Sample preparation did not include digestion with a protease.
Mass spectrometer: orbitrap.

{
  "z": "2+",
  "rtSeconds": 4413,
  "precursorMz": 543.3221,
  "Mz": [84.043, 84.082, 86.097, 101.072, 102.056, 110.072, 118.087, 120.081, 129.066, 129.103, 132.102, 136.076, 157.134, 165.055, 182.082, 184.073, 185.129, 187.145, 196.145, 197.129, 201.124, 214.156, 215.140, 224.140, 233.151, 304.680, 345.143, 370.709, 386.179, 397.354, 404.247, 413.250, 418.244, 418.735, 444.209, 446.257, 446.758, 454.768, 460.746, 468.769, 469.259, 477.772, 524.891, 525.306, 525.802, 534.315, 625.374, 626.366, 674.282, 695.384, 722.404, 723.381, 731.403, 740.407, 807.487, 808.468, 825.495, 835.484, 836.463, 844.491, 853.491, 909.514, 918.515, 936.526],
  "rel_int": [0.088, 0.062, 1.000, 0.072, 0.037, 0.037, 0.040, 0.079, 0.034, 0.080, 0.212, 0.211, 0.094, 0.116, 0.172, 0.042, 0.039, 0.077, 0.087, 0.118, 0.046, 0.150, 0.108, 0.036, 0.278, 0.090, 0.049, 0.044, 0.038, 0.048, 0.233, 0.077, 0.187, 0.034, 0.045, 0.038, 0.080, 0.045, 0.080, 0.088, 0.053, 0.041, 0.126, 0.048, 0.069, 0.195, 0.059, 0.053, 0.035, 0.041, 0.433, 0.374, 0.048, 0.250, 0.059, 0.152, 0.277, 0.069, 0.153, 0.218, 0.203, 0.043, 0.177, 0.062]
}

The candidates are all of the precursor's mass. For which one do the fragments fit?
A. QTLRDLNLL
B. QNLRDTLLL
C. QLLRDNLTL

Select C (QLLRDNLTL).

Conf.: 99%
Labelled peaks: y1 132.102; y2 233.151; y6 731.403; y7 844.491; b5 626.366; b6 740.407; b6(2+) 370.709; b7 853.491; b8(2+) 477.772; y2-H2O 215.140; b2-H2O 224.140; b5-H2O(2+) 304.680; b6-NH3 723.381; b7-H2O 835.484; b7-NH3 836.463; b7-H2O(2+) 418.244; b7-NH3(2+) 418.735; b8-H2O 936.526; b8-H2O(2+) 468.769; b8-NH3(2+) 469.259; a1 101.072; a2 214.156; a7 825.495; precursor-H2O(2+) 534.315; int. RDN 386.179; int. DNLT 444.209; immonium Q-NH3 84.043; immonium L/I 86.097